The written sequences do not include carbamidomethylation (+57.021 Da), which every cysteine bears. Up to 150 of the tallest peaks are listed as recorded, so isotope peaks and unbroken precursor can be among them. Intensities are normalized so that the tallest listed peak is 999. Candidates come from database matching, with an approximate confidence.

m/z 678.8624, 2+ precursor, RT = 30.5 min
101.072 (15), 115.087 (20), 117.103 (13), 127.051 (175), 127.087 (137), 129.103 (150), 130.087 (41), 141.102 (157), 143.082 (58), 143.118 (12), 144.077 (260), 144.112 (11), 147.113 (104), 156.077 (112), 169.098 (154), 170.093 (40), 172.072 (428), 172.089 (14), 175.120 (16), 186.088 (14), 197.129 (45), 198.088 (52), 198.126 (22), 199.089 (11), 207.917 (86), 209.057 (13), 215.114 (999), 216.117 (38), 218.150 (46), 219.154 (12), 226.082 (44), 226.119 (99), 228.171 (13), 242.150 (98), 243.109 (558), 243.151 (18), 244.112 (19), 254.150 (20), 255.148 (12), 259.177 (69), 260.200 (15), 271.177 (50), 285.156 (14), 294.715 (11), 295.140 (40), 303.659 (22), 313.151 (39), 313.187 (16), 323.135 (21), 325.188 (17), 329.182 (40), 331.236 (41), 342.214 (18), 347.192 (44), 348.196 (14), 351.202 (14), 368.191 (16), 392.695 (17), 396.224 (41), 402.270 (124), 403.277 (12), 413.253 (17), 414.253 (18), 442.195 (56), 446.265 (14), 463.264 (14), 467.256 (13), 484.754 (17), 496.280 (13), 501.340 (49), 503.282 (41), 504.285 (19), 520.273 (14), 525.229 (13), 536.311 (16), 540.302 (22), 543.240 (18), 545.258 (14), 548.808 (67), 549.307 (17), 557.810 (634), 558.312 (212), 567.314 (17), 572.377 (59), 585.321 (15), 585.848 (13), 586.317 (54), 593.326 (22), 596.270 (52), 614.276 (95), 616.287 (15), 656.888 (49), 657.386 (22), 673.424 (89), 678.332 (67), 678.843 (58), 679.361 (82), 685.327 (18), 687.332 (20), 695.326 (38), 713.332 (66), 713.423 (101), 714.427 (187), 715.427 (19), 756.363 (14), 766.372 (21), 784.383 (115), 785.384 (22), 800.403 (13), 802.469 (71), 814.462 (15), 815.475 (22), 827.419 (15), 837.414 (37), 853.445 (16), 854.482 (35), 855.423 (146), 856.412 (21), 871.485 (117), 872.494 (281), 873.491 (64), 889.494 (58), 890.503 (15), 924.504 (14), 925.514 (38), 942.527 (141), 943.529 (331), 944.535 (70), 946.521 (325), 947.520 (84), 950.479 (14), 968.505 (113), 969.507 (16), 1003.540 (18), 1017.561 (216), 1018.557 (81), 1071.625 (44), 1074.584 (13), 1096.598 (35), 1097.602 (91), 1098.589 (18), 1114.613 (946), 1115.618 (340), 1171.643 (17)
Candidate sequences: unidentified

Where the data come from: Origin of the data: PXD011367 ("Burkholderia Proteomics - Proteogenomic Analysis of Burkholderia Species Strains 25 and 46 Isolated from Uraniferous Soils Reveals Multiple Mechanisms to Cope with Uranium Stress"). The sample was prepared from Burkholderia sp. H5.7(2011). Experimental condition: strain: SRS-46; genome: SAMN08567954; material: cells; treatment: uranyl nitrate; dose: 1000 µM uranium; time: 1 day; medium: 4 M medium with 0.04% yeast extract. Cleavage enzyme: trypsin. Source instrument: Q Exactive.